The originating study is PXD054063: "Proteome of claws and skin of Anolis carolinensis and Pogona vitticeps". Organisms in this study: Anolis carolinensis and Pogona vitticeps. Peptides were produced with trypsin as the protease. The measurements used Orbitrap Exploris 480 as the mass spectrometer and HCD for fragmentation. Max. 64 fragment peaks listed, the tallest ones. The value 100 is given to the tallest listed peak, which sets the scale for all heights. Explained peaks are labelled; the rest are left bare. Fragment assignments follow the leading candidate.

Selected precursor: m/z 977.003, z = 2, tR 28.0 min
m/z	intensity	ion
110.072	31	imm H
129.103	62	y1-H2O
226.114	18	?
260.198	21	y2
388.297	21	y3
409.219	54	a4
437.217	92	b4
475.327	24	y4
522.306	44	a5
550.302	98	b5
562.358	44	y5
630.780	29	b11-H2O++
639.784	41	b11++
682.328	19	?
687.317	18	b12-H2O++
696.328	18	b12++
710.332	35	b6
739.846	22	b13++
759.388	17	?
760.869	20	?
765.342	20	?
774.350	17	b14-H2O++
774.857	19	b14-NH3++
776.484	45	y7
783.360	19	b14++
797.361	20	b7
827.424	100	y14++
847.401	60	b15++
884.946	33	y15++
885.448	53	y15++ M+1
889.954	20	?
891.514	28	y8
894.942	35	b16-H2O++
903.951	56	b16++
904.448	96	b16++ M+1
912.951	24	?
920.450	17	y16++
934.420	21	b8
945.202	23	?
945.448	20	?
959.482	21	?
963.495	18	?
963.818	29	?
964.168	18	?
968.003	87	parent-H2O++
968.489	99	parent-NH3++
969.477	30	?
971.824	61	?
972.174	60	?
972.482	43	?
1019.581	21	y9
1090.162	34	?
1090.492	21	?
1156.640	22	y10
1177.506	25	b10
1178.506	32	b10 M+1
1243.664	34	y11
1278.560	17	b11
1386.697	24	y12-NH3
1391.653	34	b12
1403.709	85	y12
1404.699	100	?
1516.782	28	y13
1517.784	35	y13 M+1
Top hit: LADHIC(+57.02)SHQDTISSKLK
Est. probability: 99%
Calculated monoisotopic mass: 1951.9786 Da
Backbone bonds with an ion: 16 of 16
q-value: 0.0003
From protein: Alpha-fetoprotein-like (LOC110089918, A0A6J0V7Y0)
Position in protein: 287-303
Species: Pogona vitticeps